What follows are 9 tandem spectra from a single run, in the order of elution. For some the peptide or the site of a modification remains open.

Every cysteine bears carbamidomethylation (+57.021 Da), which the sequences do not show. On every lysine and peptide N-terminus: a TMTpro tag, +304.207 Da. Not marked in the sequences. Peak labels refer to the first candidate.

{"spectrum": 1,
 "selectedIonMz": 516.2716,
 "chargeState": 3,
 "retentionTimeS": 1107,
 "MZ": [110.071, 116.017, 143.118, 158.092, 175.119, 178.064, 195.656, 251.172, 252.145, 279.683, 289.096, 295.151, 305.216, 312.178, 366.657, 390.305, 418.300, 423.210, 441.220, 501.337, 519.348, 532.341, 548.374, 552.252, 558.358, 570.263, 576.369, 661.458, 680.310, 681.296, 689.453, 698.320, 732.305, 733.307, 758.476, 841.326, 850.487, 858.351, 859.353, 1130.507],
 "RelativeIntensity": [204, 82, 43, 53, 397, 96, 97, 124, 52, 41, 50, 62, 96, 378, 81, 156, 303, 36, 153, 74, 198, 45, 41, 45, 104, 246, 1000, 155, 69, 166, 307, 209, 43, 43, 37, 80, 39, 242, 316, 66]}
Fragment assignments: [(576.369, "b3"), (175.119, "y1"), (312.178, "y2"), (689.453, "b4"), (418.300, "b1"), (570.263, "y4"), (858.351, "y6"), (698.320, "y5"), (110.071, "imm H"), (519.348, "b2"), (681.296, "y5-NH3"), (390.305, "a1"), (661.458, "a4"), (441.220, "y3"), (558.358, "b3-H2O"), (305.216, "cleaved tag"), (841.326, "y6-NH3"), (501.337, "b2-H2O"), (680.310, "y5-H2O"), (295.151, "y2-NH3"), (158.092, "y1-NH3"), (289.096, "internal-CQ"), (552.252, "y4-H2O"), (548.374, "a3"), (423.210, "y3-H2O")]
Hits:
1. ITGLCQEEHR, probability 99%

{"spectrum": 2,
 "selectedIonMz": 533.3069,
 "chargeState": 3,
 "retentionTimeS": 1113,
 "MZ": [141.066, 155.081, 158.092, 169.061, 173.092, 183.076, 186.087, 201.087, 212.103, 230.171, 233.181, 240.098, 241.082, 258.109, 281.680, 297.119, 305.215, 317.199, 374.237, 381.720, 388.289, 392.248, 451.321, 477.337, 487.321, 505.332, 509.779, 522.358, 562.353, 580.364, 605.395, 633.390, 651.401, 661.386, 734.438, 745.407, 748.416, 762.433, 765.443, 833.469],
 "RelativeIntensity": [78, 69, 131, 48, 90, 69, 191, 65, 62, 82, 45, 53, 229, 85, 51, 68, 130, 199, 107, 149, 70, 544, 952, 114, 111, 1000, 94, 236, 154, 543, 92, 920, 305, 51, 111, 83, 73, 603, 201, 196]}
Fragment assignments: [(505.332, "b2"), (451.321, "y1"), (633.390, "b3"), (762.433, "b4"), (392.248, "b1"), (580.364, "y2"), (651.401, "y3"), (765.443, "y4"), (317.199, "y3-H2O++"), (833.469, "b5"), (186.087, "internal-AN"), (562.353, "y2-H2O"), (158.092, "internal-AN-CO"), (305.215, "cleaved tag"), (477.337, "a2"), (487.321, "b2-H2O"), (734.438, "a4"), (605.395, "a3"), (173.092, "internal-EA-CO"), (258.109, "internal-QE"), (745.407, "b4-NH3"), (748.416, "y4-NH3"), (183.076, "internal-EA-H2O"), (201.087, "internal-EA"), (240.098, "internal-QE-H2O"), (281.680, "y2-H2O++")]
Hits:
1. SLQEANAEK, probability 99%

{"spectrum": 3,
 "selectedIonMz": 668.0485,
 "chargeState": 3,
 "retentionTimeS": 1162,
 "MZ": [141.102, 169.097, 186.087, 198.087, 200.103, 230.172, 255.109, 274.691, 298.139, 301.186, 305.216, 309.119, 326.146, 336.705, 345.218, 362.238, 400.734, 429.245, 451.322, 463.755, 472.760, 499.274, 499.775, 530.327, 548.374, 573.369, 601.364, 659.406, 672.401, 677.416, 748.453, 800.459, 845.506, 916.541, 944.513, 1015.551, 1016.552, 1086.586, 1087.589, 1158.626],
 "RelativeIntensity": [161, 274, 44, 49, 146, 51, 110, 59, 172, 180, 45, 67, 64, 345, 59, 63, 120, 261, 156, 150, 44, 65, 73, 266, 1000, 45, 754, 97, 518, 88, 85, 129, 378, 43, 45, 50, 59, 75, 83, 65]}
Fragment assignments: [(548.374, "y2"), (601.364, "b4"), (672.401, "b5"), (845.506, "y5"), (169.097, "internal-PA"), (530.327, "b3"), (298.139, "internal-PAE"), (141.102, "internal-PA-CO"), (451.322, "y1"), (200.103, "internal-AQ"), (800.459, "b6"), (659.406, "y3-H2O"), (677.416, "y3"), (748.453, "y4"), (1087.589, "b10 M+1"), (1086.586, "b10"), (362.238, "b1"), (1016.552, "b9 M+1"), (274.691, "y2++"), (1015.551, "b9"), (944.513, "b8"), (305.216, "cleaved tag"), (573.369, "a4"), (186.087, "internal-QG"), (916.541, "y6")]
Hits:
1. GPAAAQGSAAAPAEPK, probability 99%

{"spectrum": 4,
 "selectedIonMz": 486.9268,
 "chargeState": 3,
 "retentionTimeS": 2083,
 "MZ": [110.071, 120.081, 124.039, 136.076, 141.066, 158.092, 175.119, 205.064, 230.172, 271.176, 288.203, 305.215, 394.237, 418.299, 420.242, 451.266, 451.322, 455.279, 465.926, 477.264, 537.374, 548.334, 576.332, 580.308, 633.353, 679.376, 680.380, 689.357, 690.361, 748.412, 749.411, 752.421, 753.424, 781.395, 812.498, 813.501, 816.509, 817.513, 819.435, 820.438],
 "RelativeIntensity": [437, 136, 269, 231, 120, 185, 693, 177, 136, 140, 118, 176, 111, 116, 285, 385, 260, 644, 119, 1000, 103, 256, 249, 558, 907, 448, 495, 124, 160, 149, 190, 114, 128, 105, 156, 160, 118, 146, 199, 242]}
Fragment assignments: [(477.264, "b2"), (633.353, "b4"), (175.119, "y1"), (580.308, "y4"), (679.376, "y5"), (451.266, "y3"), (420.242, "b1"), (548.334, "a3"), (576.332, "b3"), (136.076, "imm Y"), (819.435, "y7-CH4SO"), (158.092, "y1-NH3"), (205.064, "internal-GM(ox)"), (305.215, "cleaved tag"), (271.176, "y2-NH3"), (288.203, "y2")]
Hits:
1. DGVGM(ox)VEYLR, probability 99%

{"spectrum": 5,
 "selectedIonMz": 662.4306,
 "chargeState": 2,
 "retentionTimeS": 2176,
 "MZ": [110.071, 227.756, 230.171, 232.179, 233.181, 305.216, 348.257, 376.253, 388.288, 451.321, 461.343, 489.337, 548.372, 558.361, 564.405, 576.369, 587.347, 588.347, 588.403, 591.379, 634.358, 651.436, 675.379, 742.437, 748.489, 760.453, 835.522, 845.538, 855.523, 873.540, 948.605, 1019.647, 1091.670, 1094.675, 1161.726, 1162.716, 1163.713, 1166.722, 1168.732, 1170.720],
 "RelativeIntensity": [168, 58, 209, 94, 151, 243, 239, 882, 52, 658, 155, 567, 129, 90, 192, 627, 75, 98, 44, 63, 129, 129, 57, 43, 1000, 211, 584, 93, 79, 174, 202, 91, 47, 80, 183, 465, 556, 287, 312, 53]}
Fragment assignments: [(748.489, "y4"), (376.253, "b1"), (451.321, "y1"), (576.369, "b3"), (835.522, "y5"), (489.337, "b2"), (305.216, "cleaved tag"), (348.257, "a1"), (760.453, "b5"), (948.605, "y6"), (564.405, "y2"), (873.540, "b6"), (461.343, "a2"), (651.436, "y3"), (548.372, "a3"), (845.538, "a6"), (558.361, "b3-H2O"), (855.523, "b6-H2O"), (742.437, "b5-H2O")]
Hits:
1. ALSPSLK, probability 85%
2. AISPSIK, probability 10%
Mass alone cannot separate the I and L versions.

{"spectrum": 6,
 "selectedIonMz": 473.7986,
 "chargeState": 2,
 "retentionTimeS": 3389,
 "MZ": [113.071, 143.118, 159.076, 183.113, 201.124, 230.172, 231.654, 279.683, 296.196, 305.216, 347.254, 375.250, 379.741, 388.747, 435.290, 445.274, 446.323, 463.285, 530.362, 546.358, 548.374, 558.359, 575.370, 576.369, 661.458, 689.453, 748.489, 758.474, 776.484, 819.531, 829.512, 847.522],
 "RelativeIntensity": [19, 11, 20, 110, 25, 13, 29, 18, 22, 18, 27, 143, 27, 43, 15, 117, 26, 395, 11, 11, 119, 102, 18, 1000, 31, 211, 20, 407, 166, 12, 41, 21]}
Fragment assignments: -
Hits: unknown

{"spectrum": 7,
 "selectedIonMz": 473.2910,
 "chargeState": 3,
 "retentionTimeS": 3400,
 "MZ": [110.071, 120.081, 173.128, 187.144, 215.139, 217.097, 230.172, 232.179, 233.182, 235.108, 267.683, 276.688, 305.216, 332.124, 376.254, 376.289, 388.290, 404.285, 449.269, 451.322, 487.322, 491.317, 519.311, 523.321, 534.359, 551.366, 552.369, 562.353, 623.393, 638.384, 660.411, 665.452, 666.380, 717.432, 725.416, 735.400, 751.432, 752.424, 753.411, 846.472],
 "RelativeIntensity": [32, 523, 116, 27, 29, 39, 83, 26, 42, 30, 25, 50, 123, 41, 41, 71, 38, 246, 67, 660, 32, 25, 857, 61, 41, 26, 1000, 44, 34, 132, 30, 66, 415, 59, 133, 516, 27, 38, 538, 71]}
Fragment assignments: [(552.369, "y2"), (519.311, "b2"), (451.322, "y1"), (753.411, "b4"), (120.081, "imm F"), (735.400, "b4-H2O"), (666.380, "b3"), (404.285, "b1"), (725.416, "a4"), (638.384, "a3"), (305.216, "cleaved tag"), (376.289, "a1"), (665.452, "y3"), (276.688, "y2++"), (534.359, "y2-H2O"), (217.097, "internal-FS-H2O"), (235.108, "internal-FS"), (215.139, "internal-IT"), (187.144, "internal-IT-CO"), (491.317, "a2"), (267.683, "y2-H2O++")]
Hits:
1. VDFSITK, probability 85%
2. something unlisted, probability 15%

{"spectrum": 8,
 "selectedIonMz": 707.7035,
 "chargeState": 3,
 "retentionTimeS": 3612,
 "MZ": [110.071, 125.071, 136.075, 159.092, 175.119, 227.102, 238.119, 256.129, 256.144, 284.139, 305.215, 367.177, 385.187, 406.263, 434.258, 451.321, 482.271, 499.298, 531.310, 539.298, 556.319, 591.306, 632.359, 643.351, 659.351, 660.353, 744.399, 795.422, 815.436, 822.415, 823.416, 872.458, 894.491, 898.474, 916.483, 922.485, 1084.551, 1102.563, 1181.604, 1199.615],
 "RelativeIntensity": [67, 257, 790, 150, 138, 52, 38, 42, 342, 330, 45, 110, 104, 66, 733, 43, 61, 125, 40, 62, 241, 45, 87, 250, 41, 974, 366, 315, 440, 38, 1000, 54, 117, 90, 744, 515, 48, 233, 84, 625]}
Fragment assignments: [(823.416, "b4"), (660.353, "b3"), (136.075, "imm Y"), (916.483, "y10"), (434.258, "b1"), (1199.615, "y12"), (922.485, "b5"), (815.436, "y9"), (744.399, "y8"), (256.144, "internal-PW-CO"), (284.139, "internal-PW"), (795.422, "a4"), (643.351, "y7"), (556.319, "y6"), (1102.563, "y11"), (159.092, "imm W"), (175.119, "y1"), (499.298, "y5"), (894.491, "a5"), (367.177, "internal-PWT-H2O"), (385.187, "internal-PWT"), (898.474, "y10-H2O"), (632.359, "a3"), (1181.604, "y12-H2O"), (406.263, "a1"), (539.298, "y6-NH3"), (482.271, "y5-NH3"), (227.102, "internal-PE"), (1084.551, "y11-H2O"), (591.306, "y12-H2O++"), (305.215, "cleaved tag"), (531.310, "b2")]
Hits:
1. EPEYVPWTATSGPGGIR, probability 99%

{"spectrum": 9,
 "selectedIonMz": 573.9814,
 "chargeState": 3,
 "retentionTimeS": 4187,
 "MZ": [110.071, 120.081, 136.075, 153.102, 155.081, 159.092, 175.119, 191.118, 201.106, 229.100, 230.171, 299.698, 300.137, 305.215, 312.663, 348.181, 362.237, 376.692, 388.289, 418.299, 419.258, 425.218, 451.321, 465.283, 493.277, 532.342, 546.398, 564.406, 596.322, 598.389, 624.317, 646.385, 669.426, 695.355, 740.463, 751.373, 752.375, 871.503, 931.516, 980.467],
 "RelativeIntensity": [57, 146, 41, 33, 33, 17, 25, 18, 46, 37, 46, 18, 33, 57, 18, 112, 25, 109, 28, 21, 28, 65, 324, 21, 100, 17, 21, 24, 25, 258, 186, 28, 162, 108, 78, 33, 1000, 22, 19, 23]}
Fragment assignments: [(752.375, "b5"), (451.321, "y1"), (598.389, "y2"), (624.317, "b3"), (669.426, "y3"), (120.081, "imm F"), (695.355, "b4"), (493.277, "b2"), (740.463, "y4"), (305.215, "cleaved tag"), (201.106, "internal-PM-CO"), (229.100, "internal-PM"), (300.137, "internal-PMA"), (155.081, "internal-GP"), (362.237, "b1"), (596.322, "a3"), (980.467, "b7"), (871.503, "y5"), (465.283, "a2"), (299.698, "y2++")]
Hits:
1. GMMAGPMAAFK, probability 99%

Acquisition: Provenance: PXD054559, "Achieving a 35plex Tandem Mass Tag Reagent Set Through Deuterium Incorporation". The sample material stems from Homo sapiens. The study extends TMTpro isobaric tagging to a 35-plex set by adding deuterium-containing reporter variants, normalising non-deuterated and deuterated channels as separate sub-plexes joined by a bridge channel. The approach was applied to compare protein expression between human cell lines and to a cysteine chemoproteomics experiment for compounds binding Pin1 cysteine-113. Conditions of this sample: material: cells. Enzymatic digestion was performed using trypsin. The data were collected using HCD fragmentation.